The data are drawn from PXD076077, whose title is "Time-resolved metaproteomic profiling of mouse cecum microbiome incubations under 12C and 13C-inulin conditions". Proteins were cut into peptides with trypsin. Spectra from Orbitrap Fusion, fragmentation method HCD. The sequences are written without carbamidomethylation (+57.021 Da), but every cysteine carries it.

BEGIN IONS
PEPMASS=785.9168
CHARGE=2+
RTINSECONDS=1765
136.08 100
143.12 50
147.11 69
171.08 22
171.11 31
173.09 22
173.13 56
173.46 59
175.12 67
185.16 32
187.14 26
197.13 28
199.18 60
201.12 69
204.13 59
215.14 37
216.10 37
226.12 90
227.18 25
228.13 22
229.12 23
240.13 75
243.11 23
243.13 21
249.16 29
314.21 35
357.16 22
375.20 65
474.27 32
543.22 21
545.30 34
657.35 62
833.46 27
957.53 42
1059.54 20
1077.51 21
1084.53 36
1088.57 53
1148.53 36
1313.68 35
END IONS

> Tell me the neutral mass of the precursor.
Neutral mass: 1569.819 Da; formula: (m/z − 1.00728) × 2.

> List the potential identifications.
EKPQMGEIIAVGNGK
Match confidence: confident

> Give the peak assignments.
147.11 y1+; 204.13 y2+; 375.20 y4+; 474.27 y5+; 545.30 y6+; 957.53 y10+; 1088.57 y11+; 1313.68 y13+; 657.35 y13++; 240.13 b2-H2O+; 228.13 int(AVG); 357.16 int(PQM); 543.22 int(PQMGE)

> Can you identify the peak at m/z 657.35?
The peak at m/z 657.35 is y13++: the last 13 residues (PQMGEIIAVGNGK), charge 2+.

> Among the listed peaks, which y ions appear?
y1, y2, y4, y5, y6, y10, y11 and y13.

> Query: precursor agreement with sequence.
The expected m/z is 785.9165, making the error +0.4 ppm.

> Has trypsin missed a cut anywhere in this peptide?
Count: 0.